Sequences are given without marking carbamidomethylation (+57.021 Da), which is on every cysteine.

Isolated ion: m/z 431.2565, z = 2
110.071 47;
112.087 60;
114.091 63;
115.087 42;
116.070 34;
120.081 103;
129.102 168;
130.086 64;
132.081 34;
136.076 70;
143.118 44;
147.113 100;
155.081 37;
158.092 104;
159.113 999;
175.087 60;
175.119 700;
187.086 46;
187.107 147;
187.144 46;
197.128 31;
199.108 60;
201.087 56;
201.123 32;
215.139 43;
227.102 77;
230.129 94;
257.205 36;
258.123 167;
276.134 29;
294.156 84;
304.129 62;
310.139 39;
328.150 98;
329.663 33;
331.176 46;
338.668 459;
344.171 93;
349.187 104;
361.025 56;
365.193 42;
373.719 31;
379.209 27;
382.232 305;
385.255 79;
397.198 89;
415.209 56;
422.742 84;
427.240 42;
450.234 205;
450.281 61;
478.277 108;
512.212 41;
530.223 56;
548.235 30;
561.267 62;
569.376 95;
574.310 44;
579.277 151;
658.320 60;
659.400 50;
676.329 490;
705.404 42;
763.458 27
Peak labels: y_1+ +R = 175.119 | y_6+ = 705.404 | b_4+ = 427.240 | b_5+ +F = 574.310 | y_1-NH3+ = 158.092 | prec-NH3++ = 422.742 | immonium R-NH3 = 112.087 | immonium F = 120.081
Proposed peptide: RGNVFLR, fair; alternatively RAAQFLR, speculative
Precursor neutral mass: 860.498 Da

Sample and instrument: Biological source: Bos taurus. Sample details: material: rod outer segment membranes. The digesting enzyme was trypsin. Acquired on Orbitrap Exploris 480 with HCD.